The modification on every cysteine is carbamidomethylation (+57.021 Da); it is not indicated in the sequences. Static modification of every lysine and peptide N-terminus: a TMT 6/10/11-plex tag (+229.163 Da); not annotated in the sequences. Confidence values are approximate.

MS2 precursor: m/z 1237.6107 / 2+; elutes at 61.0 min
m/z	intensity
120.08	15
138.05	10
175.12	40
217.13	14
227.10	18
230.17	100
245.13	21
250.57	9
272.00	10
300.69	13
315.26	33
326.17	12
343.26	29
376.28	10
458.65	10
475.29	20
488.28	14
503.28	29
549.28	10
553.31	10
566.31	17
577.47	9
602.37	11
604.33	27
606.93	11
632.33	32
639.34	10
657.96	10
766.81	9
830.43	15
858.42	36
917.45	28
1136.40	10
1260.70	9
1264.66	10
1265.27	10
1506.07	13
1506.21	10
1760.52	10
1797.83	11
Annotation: 175.12 (y1); 566.31 (y4); 917.45 (y7); 343.26 (b1); 503.28 (b2); 632.33 (b3); 858.42 (b5); 549.28 (y4-NH3); 315.26 (a1); 475.29 (a2); 604.33 (a3); 830.43 (a5); 217.13 (int. PF-CO); 227.10 (int. EP); 245.13 (int. PF); 326.17 (int. PEV); 120.08 (F immonium); 230.17 (cleaved tag)
Ranking:
* LCEPEVLGSVEDTYSPFFR	0.90
PTMs: only the fixed ones | Formula: C109[13C]4H169N24[15N]O35S | Calculated mass: 2473.2038 Da | Bond coverage: 7 of 18 | Source protein: Zinc finger CCCH domain-containing protein 14 (Zc3h14, Q7TMD5) | Species: Rattus norvegicus | Observed mass: 2473.207 Da

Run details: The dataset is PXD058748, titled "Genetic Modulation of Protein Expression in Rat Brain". The biological material was derived from Rattus norvegicus. Experimental condition: material: whole brain. Peptides were generated by digestion with trypsin. Recorded with HCD fragmentation (instrument: Orbitrap Fusion).